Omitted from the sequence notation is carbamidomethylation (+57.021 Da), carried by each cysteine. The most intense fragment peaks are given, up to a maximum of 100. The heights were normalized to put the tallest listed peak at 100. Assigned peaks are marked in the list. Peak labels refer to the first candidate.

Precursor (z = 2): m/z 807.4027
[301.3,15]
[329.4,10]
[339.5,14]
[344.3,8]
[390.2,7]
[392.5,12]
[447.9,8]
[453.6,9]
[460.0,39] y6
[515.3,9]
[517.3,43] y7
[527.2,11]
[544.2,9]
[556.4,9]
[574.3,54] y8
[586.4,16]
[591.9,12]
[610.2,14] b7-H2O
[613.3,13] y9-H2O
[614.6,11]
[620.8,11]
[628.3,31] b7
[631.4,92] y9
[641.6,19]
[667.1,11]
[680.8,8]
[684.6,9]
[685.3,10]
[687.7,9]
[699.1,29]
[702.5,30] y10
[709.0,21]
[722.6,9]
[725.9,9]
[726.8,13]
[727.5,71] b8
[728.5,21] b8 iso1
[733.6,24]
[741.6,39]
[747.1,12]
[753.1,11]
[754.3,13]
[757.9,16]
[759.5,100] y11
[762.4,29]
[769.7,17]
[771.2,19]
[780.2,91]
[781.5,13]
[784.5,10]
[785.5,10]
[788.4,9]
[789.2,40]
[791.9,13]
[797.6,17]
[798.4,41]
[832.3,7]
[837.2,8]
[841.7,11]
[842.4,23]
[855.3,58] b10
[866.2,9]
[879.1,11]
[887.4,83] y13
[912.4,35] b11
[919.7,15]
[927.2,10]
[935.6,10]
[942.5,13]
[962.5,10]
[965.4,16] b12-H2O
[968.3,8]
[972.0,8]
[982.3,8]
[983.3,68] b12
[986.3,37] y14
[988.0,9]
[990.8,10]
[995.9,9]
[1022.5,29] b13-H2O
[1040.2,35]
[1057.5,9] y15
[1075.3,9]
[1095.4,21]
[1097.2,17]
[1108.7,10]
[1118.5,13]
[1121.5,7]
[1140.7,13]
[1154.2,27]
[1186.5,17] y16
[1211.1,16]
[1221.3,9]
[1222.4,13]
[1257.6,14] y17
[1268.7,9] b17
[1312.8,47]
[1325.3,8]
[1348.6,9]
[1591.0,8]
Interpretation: SGLVAEAVAGGAGGGGGGGGR
Match probability: 99%
Explained intensity: 43%; Bonds covered: 12 of 20; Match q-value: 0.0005; Protein: Expressed protein (LOC_Os10g06690, Q7G6D8); Location: 31-51; Order not shown by the fragments: S1-V4, A9-G10, G18-R21

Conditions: Taxonomy: Oryza sativa. Experimental condition: material: undifferentiated cultured cells; extract: tryptic digest; fraction: SCX fraction 2. Proteolytic enzyme: trypsin. MS instrument: LTQ Orbitrap. Fragments were measured at unit resolution, so match them within 0.5 m/z.